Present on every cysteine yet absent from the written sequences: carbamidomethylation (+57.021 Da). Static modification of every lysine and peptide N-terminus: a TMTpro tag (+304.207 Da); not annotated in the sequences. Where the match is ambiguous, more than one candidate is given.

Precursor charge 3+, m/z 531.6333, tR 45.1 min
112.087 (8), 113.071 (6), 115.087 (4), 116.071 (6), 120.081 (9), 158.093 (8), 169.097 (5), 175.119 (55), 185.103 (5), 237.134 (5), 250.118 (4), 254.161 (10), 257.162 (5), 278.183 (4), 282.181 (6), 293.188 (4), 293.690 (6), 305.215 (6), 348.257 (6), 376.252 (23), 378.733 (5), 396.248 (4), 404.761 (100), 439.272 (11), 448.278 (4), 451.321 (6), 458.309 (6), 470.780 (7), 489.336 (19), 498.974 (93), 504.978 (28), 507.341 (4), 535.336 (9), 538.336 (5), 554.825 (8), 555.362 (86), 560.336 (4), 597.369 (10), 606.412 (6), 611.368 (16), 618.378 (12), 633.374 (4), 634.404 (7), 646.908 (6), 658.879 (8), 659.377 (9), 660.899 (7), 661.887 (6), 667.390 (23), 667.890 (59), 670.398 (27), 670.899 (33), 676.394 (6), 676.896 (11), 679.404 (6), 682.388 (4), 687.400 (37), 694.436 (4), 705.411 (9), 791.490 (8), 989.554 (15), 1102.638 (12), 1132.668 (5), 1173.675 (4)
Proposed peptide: ALES(ph)PRPALVR, probability 99%
Mods: phosphorylation on S4
Monoisotopic mass: 1591.8772 Da
Precursor mass error: +0.6 ppm
Bond coverage: 7 of 10
Protein: Na(+)/H(+) exchange regulatory cofactor NHE-RF1 (NHERF1, O14745)
Position in protein: 277-287
Assigned peaks:
  404.76 y7(2+)
  498.97 precursor-H3PO4(3+)
  555.36 y5
  175.12 y1
  687.40 b4-H3PO4
  376.25 b1
  489.34 b2
  611.37 b9-H3PO4(2+)
  618.38 b3
  439.27 y8-H3PO4(2+)
  254.16 internal-PR
  535.34 internal-PRPAL
  112.09 immonium R-NH3
  158.09 y1-NH3
  791.49 y7-NH3
  554.83 b8-H3PO4(2+)
  470.78 b6-H3PO4(2+)
  634.40 internal-PRPALV
  660.90 b10-H3PO4(2+)
  348.26 a1
  458.31 y4
  282.18 internal-PAL
  305.22 tag ion
  538.34 y5-NH3
  169.10 internal-PA
  257.16 y2-NH3
  278.18 y5(2+)
  560.34 y10-H3PO4(2+)
  694.44 y6-NH3
  396.25 y7-NH3(2+)

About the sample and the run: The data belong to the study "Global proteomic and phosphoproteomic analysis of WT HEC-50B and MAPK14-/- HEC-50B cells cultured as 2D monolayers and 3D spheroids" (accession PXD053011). Sampled organism(s): Homo sapiens. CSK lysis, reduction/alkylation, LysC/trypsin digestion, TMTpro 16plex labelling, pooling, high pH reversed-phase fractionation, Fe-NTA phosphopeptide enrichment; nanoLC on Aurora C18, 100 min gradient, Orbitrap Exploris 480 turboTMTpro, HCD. Proteolysis was carried out with trypsin. Recorded with HCD fragmentation (instrument: Orbitrap Exploris 480).